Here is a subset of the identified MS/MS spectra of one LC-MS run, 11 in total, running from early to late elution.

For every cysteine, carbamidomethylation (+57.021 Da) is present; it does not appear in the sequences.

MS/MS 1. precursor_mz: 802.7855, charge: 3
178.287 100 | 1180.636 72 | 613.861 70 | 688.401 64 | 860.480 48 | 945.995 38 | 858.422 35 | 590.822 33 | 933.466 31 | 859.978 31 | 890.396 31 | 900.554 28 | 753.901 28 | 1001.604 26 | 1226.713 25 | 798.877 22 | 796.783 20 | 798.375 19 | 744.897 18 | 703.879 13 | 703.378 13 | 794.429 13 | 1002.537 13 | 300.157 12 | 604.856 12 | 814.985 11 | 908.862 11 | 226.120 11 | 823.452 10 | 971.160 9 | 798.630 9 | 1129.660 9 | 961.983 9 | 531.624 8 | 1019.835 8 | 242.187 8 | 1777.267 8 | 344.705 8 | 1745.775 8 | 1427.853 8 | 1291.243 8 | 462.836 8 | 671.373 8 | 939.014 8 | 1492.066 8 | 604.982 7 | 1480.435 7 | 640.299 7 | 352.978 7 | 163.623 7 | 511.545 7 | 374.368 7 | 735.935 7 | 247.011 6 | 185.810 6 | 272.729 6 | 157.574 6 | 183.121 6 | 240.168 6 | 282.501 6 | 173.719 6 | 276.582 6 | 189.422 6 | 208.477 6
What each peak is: 226.120: int(PQ); 300.157: int(PTT); 344.705: y6²⁺; 590.822: b11²⁺; 604.856: y11-H2O²⁺; 613.861: y11²⁺; 671.373: y12²⁺; 688.401: y6; 703.378: b13²⁺; 703.879: b13²⁺ isotope; 744.897: b14-H2O²⁺; 753.901: b14²⁺; 794.429: b15-H2O²⁺; 796.783: precursor-H2O³⁺; 859.978: b16²⁺; 860.480: b16²⁺ isotope; 900.554: y8; 1001.604: y9; 1129.660: y10; 1180.636: b11; 1226.713: y11
Candidate sequences:
  VKKHESGVVTDPQTVLPTTTLR 90%

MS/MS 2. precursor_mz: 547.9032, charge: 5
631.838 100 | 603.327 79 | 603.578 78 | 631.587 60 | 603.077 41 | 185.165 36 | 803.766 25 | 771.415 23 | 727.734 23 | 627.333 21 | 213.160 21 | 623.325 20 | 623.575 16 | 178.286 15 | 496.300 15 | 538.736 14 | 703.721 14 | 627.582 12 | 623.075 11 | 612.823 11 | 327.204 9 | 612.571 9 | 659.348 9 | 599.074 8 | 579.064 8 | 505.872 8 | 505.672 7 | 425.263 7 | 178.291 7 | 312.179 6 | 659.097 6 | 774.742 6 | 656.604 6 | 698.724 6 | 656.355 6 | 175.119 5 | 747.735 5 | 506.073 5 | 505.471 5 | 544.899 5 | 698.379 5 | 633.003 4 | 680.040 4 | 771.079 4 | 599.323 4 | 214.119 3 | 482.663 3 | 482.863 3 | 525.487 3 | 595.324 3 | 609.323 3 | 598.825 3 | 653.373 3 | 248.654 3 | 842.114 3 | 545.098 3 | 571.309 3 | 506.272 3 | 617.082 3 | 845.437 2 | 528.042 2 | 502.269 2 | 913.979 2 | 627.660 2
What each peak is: 175.119: y1; 185.165: a2; 213.160: b2; 248.654: y4²⁺; 312.179: y2; 327.204: b3; 425.263: y3; 482.663: y21⁵⁺; 482.863: y21⁵⁺ isotope; 496.300: y4; 505.471: y22⁵⁺; 505.672: y22⁵⁺ isotope; 505.872: y22⁵⁺ 2nd isotope; 506.073: y22⁵⁺ 3rd isotope; 680.040: b18³⁺; 698.379: y6; 698.724: y18³⁺; 703.721: b19³⁺; 727.734: y19³⁺; 771.079: b21³⁺; 771.415: y20³⁺; 803.766: y21³⁺
Candidate sequences:
  IVNPMSHLVRPDRPISPQAMAIHR 90%

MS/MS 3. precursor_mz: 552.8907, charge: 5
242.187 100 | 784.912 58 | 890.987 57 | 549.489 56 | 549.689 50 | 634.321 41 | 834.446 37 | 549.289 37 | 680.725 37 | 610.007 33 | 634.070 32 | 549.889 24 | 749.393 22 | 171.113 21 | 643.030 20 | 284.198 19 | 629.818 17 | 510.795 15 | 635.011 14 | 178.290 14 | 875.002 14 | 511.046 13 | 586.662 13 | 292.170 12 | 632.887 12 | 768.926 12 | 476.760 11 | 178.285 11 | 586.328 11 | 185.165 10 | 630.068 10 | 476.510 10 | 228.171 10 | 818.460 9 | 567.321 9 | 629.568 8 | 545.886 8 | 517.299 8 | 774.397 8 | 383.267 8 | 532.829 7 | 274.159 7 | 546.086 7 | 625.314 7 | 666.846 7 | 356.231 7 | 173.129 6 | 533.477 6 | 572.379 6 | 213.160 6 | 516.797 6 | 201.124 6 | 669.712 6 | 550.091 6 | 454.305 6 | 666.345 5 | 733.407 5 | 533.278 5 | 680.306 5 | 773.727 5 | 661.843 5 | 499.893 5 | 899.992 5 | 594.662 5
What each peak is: 228.171: b2; 242.187: y2-H2O; 532.829: y9²⁺; 549.289: precursor-H2O⁵⁺; 549.489: precursor-NH3⁵⁺; 549.689: precursor-NH3⁵⁺ isotope; 549.889: precursor-NH3⁵⁺ 2nd isotope; 550.091: precursor-NH3⁵⁺ 3rd isotope; 572.379: y5; 632.887: y11²⁺; 635.011: y17³⁺; 680.306: b12²⁺
Candidate sequences:
  VKTNYDHPSAMDHSLLLEHLQALK 90%

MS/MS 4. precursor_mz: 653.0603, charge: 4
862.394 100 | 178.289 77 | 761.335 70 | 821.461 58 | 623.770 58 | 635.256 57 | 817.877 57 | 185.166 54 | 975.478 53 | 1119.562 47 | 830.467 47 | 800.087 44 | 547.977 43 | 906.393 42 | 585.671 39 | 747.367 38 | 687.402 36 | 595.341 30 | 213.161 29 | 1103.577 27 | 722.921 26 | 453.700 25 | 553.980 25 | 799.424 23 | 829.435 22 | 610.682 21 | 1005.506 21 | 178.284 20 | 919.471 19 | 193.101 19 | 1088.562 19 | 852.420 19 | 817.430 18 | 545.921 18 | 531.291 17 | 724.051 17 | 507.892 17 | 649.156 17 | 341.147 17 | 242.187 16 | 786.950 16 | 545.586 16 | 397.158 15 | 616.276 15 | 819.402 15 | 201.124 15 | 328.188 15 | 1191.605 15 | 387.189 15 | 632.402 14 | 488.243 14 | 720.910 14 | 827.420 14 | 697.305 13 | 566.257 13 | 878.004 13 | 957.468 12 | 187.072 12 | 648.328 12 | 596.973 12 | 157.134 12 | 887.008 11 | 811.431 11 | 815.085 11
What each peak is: 341.147: int(PQD); 397.158: b7²⁺; 453.700: b8²⁺; 488.243: y8²⁺; 507.892: b13³⁺; 531.291: y4; 545.586: b14³⁺; 545.921: b14³⁺ isotope; 566.257: b10²⁺; 616.276: int(PQDFQ); 623.770: b11²⁺; 697.305: b12²⁺; 747.367: y6; 761.335: b13²⁺; 817.877: b14²⁺; 852.420: y14²⁺; 862.394: y7; 906.393: b8; 957.468: y8-H2O; 975.478: y8; 1088.562: y9
Candidate sequences:
  AHHM[Oxidation]DANLPQDFQILDSEDQLR 90%

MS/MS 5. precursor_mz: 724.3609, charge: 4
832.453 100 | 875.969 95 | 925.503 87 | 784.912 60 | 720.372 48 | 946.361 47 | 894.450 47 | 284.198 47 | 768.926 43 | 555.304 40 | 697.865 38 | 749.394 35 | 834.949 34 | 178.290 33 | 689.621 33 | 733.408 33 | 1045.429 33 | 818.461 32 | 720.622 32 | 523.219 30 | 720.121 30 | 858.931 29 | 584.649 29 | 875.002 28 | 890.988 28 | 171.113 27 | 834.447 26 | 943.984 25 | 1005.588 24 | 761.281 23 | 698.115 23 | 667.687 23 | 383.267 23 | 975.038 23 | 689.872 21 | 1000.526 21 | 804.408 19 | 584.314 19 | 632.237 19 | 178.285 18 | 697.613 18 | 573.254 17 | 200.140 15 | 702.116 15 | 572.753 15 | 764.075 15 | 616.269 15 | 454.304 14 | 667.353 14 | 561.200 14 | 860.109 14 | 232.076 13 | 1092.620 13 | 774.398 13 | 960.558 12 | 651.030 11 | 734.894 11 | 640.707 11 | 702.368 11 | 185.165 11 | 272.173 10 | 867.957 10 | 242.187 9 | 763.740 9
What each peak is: 232.076: b2; 284.198: int(VIA); 383.267: int(VVIA); 555.304: y16³⁺; 561.200: b5; 584.314: y17³⁺; 584.649: y17³⁺ isotope; 632.237: b6; 761.281: b7; 832.453: y16²⁺; 875.969: y17²⁺; 925.503: y18²⁺; 946.361: b9; 975.038: y19²⁺; 1005.588: y10; 1045.429: b10; 1092.620: y11
Candidate sequences:
  ACEEAAEGQVVSPVNFNSPGQVVIAGHK 90%

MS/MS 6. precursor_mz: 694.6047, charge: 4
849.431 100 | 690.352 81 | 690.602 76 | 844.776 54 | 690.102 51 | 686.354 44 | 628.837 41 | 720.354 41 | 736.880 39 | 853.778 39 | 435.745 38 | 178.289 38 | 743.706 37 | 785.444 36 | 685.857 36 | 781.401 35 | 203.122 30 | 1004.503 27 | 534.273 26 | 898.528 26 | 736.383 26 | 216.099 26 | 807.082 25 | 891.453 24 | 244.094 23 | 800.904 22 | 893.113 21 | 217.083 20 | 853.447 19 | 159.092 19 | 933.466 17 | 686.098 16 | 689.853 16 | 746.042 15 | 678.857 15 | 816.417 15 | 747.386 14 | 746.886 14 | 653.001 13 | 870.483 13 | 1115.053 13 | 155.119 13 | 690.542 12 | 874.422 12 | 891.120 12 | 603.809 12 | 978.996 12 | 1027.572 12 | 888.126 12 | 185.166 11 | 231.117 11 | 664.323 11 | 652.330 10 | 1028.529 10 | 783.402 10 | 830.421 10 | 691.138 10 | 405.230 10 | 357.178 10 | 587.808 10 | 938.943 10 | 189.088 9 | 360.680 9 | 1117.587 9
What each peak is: 159.092: imm W; 216.099: a2; 244.094: b2; 357.178: b3; 360.680: y5²⁺; 405.230: y3; 534.273: y4; 653.001: b17³⁺; 690.102: precursor-H2O⁴⁺; 690.352: precursor-NH3⁴⁺; 690.602: precursor-NH3⁴⁺ isotope; 720.354: y5; 747.386: b7-H2O; 783.402: y19³⁺; 807.082: y20³⁺; 844.776: y21³⁺; 933.466: y7; 978.996: b17²⁺; 1004.503: y8; 1028.529: b18²⁺; 1117.587: y9
Candidate sequences:
  NELALHSKEELEQHLANVWEVMR 90%
Likely interfering peptide: TDLDKLVIEM[Oxidation]ETNGTIDPEEAIRR (4+), giving 217.083: b2; 785.444: b7; 870.483: y7; 898.528: b8; 1027.572: b9

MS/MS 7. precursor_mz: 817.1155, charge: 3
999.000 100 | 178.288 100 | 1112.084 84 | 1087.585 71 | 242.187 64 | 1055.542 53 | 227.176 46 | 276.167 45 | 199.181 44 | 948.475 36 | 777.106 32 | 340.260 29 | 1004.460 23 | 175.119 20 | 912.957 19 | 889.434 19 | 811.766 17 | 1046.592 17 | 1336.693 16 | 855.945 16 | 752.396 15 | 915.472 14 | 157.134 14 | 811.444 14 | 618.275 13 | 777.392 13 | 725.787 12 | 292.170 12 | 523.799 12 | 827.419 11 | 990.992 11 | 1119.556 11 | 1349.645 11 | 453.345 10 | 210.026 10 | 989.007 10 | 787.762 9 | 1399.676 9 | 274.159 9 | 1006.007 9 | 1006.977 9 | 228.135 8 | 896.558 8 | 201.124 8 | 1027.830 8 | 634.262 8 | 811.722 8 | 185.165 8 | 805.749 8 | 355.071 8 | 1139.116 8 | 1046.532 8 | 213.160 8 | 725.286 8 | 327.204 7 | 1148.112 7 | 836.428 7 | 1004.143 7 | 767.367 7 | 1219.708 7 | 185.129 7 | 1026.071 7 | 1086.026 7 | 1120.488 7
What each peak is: 157.134: int(AI-CO); 175.119: y1; 185.129: int(AI); 199.181: a2; 227.176: b2; 340.260: b3; 453.345: b4; 777.392: y14²⁺; 811.444: precursor-NH3³⁺; 889.434: y8; 896.558: b8; 912.957: y16²⁺; 948.475: y17²⁺; 999.000: y18²⁺; 1004.460: y9; 1046.532: y19-H2O²⁺; 1055.542: y19²⁺; 1112.084: y20²⁺; 1219.708: b11
Candidate sequences:
  LILLTADRPPELIDCGANQAIR 90%

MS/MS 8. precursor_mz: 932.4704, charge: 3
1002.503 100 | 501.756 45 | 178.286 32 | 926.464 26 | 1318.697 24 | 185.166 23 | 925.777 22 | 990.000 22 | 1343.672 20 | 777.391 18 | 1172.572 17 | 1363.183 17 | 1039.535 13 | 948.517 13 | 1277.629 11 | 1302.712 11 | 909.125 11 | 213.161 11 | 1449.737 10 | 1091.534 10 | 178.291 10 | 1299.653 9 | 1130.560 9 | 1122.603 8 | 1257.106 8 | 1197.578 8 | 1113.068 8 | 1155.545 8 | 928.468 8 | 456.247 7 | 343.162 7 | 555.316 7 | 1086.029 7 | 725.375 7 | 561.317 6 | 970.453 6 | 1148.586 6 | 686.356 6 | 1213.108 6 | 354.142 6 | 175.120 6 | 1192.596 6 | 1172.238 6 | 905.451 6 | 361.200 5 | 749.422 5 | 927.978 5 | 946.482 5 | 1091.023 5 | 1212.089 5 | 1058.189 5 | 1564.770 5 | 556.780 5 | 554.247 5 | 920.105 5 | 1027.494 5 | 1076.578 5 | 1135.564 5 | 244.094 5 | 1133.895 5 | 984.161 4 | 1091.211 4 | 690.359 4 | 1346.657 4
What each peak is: 343.162: int(NDL); 456.247: int(NDLL); 554.247: b5-NH3; 725.375: y12²⁺; 749.422: y6; 926.464: precursor-H2O³⁺; 946.482: y16²⁺; 948.517: y8; 990.000: y17²⁺; 1039.535: y18²⁺; 1076.578: y9; 1113.068: y19²⁺; 1148.586: y20²⁺; 1213.108: y21²⁺; 1277.629: y22²⁺; 1346.657: b12; 1449.737: y12; 1564.770: y13
Candidate sequences:
  QLEEAFVSAQKDPEFQAQFNDLLK 99%

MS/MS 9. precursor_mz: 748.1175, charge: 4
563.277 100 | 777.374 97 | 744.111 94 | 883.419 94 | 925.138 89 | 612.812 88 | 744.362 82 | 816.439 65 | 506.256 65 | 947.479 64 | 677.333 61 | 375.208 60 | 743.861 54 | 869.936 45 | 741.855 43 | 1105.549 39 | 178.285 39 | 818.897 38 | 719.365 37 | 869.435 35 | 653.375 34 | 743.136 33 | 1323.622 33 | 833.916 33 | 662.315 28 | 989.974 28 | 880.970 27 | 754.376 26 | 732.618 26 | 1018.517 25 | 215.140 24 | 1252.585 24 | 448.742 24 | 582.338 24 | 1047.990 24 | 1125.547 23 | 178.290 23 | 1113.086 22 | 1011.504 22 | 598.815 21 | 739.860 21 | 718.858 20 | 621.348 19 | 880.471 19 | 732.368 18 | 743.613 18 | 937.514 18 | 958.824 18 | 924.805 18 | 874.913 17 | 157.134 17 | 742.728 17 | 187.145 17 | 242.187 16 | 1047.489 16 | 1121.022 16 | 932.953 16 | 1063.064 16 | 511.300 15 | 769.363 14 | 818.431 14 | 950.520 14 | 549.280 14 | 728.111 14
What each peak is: 242.187: y2-H2O; 375.208: b6²⁺; 448.742: b7²⁺; 506.256: b8²⁺; 511.300: y4; 563.277: b9²⁺; 582.338: y5; 612.812: b10²⁺; 621.348: b5; 653.375: y6; 662.315: y12²⁺; 677.333: b11²⁺; 718.858: y13²⁺; 741.855: b12²⁺; 743.613: precursor-H2O⁴⁺; 743.861: precursor-NH3⁴⁺; 744.111: precursor-NH3⁴⁺ isotope; 744.362: precursor-NH3⁴⁺ 2nd isotope; 754.376: y14²⁺; 777.374: b13²⁺; 816.439: y7; 818.897: y15²⁺; 833.916: b14²⁺; 869.435: b15²⁺; 869.936: b15²⁺ isotope; 874.913: y16-NH3²⁺; 883.419: y16²⁺; 932.953: y17²⁺; 947.479: y8; 989.974: y18²⁺; 1011.504: b8; 1018.517: y9; 1047.489: y19²⁺; 1047.990: y19²⁺ isotope; 1105.549: y10; 1121.022: y20²⁺; 1125.547: b9; 1252.585: y11; 1323.622: y12
Candidate sequences:
  HRLDVQFDNVEEAIAM[Oxidation]SAMYAANHLK 99%

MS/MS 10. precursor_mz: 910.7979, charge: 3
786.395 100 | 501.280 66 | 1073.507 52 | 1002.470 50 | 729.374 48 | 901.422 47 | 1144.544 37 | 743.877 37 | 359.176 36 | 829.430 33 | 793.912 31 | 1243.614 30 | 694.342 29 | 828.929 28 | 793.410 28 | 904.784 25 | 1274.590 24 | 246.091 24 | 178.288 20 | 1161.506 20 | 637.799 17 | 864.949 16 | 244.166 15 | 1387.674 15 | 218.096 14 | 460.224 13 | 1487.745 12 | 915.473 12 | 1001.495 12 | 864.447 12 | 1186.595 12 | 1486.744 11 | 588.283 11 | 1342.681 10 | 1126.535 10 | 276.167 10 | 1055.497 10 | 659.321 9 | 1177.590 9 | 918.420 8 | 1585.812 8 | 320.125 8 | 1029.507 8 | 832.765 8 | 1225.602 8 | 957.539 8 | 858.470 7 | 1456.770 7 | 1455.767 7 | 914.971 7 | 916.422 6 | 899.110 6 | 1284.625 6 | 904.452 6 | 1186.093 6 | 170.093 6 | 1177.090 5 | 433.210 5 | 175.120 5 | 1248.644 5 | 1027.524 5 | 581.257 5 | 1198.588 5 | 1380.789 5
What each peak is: 175.120: y1; 218.096: a2; 246.091: b2; 276.167: y2; 359.176: b3; 460.224: b4; 501.280: y4; 588.283: b6; 659.321: b7; 729.374: y6; 786.395: y7; 901.422: y8; 904.452: precursor-H2O³⁺; 904.784: precursor-NH3³⁺; 918.420: b9; 1002.470: y9; 1055.497: y10-H2O; 1073.507: y10; 1126.535: y11-H2O; 1144.544: y11; 1161.506: b12; 1177.090: y24-H2O²⁺; 1177.590: y24-NH3²⁺; 1186.093: y24²⁺; 1186.595: y24²⁺ isotope; 1225.602: y12-H2O; 1243.614: y12; 1274.590: b13; 1342.681: y13; 1387.674: b14; 1455.767: y14; 1456.770: y14 isotope; 1486.744: b15; 1487.745: b15 isotope; 1585.812: b16
Candidate sequences:
  NMITGAAQMDGAILVVAATDGPMPQTR isolated at M+1 90%

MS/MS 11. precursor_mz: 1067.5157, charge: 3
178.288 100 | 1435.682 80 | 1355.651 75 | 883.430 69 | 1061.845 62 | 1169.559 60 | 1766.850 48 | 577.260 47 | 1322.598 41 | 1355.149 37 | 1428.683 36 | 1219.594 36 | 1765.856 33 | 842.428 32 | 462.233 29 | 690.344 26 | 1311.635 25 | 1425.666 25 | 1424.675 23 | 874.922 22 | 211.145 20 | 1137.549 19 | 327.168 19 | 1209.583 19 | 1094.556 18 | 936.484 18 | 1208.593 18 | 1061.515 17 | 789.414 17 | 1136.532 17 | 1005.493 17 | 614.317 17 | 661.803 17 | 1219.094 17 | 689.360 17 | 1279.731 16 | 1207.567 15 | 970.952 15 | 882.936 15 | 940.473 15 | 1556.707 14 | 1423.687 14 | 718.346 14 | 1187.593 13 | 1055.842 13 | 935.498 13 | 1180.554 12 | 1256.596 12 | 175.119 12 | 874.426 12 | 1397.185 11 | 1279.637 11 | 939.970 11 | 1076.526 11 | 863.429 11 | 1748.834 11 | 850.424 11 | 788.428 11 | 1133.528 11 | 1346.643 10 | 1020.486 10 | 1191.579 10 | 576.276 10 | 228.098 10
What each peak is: 175.119: y1; 228.098: b3-H2O; 327.168: b4-H2O; 850.424: y7; 863.429: b9; 1061.515: precursor-H2O³⁺; 1061.845: precursor-NH3³⁺; 1076.526: y19²⁺; 1169.559: y21²⁺; 1219.094: y22²⁺; 1219.594: y22²⁺ isotope; 1279.637: y24-CH4SO²⁺; 1311.635: y24²⁺; 1346.643: y25-NH3²⁺; 1355.149: y25²⁺; 1355.651: y25²⁺ isotope; 1428.683: y26²⁺
Candidate sequences:
  GTSVFSGQVGELVASELCTVVDDGTM[Oxidation]VDRR 90%
Likely interfering peptide: DIKEQEVYMGEIPLMTDNGTFVINGTER (3+), giving 462.233: y4; 576.276: y5; 614.317: b5; 689.360: y6; 788.428: y7; 842.428: b7; 935.498: y8; 1005.493: b8; 1136.532: b9; 1322.598: b11; 1423.687: y13; 1435.682: b12

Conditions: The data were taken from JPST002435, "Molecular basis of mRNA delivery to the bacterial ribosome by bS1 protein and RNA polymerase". Material from Escherichia coli was analysed. Experimental condition: fraction: peptide SEC fraction 7. Protease: trypsin. Mass spectrometer: Orbitrap Fusion Lumos. Fragmentation method: HCD.